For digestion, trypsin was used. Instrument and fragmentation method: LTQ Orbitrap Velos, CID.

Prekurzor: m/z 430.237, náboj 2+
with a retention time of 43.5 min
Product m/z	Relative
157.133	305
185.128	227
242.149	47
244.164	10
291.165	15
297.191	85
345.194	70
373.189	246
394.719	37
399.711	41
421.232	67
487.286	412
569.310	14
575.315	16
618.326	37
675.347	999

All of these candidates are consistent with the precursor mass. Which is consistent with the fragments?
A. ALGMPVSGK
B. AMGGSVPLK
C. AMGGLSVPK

A fits best.

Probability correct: 99%
Explained peaks: a(2) (157.133) | b(2) (185.128) | b(3) (242.149) | y(3) (291.165) | a(4) (345.194) | b(4) (373.189) | y(8)++ (394.719) | precursor-H2O++ (421.232) | y(5) (487.286) | b(6) (569.310) | y(6) (618.326) | y(7) (675.347)